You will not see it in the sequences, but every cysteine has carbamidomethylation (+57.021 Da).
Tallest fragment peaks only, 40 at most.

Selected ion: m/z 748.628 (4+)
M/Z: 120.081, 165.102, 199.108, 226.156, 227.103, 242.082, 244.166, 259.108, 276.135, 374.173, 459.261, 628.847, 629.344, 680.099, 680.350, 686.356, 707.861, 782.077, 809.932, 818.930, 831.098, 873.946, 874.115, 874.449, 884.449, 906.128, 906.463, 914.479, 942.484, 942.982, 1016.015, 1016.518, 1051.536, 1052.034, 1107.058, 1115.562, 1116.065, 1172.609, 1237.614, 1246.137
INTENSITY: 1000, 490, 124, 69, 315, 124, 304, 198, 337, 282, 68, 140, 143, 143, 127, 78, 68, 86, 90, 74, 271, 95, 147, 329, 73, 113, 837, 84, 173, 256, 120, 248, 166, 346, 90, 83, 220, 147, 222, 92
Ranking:
1. FQPEFLQAFHEVFDSVRPVLCSNPK (0.90)
Calculated monoisotopic mass: 2990.4749 Da | Intensity explained: 52% | Source protein: glutamate dehydrogenase (NADP(+)) (TGME49_293180, A0A125YZM4) | Position in protein: 147-171 | Protein's organism: Toxoplasma gondii | Measured neutral mass: 2990.483 Da | Order not fixed by the main ion series: F1-Q2, P3-L6, E11-F13, S15-R17, P18-N23, P24-K25
Assigned peaks:
imm(F)	120.081
y(2)-H2O	226.156
y(2)	244.166
b(2)-NH3	259.108
b(2)	276.135
int PEF	374.173
y(11)(2+)	628.847
y(11)(2+) isotope	629.344
y(12)(2+)	686.356
y(15)(2+)	873.946
y(23)(3+)	906.128
y(8)	914.479
y(16)(2+)	942.484
y(16)(2+) isotope	942.982
y(17)(2+)	1016.015
y(17)(2+) isotope	1016.518
y(18)(2+)	1051.536
y(18)(2+) isotope	1052.034
y(19)-NH3(2+)	1107.058
y(19)(2+)	1115.562

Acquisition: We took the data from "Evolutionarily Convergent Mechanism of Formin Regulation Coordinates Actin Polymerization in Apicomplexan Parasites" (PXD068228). organism=Toxoplasma gondii ME49. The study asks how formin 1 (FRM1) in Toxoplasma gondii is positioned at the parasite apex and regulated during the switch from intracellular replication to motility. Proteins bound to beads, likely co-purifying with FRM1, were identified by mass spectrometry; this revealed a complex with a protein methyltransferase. Experimental condition: strain: ME49; extract: in-gel tryptic digest. Protease for the digest: trypsin. The data come from Orbitrap Eclipse.